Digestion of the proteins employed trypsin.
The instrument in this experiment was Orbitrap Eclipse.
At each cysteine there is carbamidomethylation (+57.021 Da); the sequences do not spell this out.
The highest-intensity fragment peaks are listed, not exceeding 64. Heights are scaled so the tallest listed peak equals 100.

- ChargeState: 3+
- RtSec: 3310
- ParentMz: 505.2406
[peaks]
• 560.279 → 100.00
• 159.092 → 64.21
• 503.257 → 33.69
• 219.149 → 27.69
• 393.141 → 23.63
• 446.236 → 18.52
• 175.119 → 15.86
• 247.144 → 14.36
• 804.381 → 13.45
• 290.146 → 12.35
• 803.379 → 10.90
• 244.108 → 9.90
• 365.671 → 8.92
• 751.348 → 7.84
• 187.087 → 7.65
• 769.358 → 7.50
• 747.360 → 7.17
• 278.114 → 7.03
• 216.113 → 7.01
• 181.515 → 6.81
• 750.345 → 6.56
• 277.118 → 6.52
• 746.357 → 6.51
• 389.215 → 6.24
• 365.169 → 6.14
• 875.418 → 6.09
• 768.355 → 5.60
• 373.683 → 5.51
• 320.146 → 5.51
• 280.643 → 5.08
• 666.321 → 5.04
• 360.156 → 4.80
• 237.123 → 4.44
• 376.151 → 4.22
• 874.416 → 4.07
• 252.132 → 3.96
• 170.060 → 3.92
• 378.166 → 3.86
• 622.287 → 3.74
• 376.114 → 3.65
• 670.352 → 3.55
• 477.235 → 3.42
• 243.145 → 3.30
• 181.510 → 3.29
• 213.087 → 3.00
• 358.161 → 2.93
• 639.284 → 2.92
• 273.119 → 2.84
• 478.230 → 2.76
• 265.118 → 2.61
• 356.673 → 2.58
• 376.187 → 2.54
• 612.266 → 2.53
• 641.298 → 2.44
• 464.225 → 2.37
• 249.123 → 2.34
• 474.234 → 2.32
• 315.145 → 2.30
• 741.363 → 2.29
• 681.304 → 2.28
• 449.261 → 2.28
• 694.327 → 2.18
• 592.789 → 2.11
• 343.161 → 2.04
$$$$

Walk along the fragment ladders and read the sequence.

The precursor sits at m/z 505.2406 with charge 3+, so the neutral mass is 1512.700 Da.

For the y series, read from the C-terminus and start from water plus a proton (19.018):
y1 175.119: +156.101 = R
y2 290.146: +115.027 = D
y3 389.215: +99.069 = V
y4 446.236: +57.021 = G
y5 503.257: +57.021 = G
y6 560.279: +57.022 = G
y7 746.357: +186.078 = W
y8 803.379: +57.022 = G
y9 874.416: +71.037 = A
Step from the final y ion to the whole peptide (MH+): 639.29 = an unread stretch

With a proton (1.007) as the starting point, the b ladder from the N-terminus reads:
b2 247.144: +246.137 = perhaps F + V (order unknown)
b3 376.187: +129.043 = E
b4 477.235: +101.048 = T
b? 768.355: +291.120 = perhaps Q + Y (order unknown)

From b 477.235, y 874.416 and the neutral mass: 163.06 = Y

Together the steps give <gap 246.137>ETYAGWGGGVDR, with each open stretch written as its mass.

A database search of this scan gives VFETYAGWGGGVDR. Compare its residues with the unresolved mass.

The gap of 246.137 is VF, calculated 246.137.
The peptide's calculated mass is 1512.700 Da.

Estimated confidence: 99%
Labelled peaks: 560.279 is y6; 159.092 is W immonium; 503.257 is y5; 219.149 is a2; 446.236 is y4; 175.119 is y1; 247.144 is b2; 290.146 is y2; 803.379 is y8; 244.108 is GW internal; 216.113 is GW-CO internal; 750.345 is b7-H2O; 277.118 is FE internal; 746.357 is y7; 389.215 is y3; 365.169 is y7-NH3²⁺; 768.355 is b7; 373.683 is y7²⁺; 280.643 is y6²⁺; 360.156 is FET-H2O internal; 237.123 is TY-CO internal; 874.416 is y9; 252.132 is y5²⁺; 378.166 is FET internal; 622.287 is b5-H2O; 477.235 is b4; 273.119 is y2-NH3; 265.118 is TY internal; 376.187 is b3; 249.123 is FE-CO internal; 315.145 is AGW internal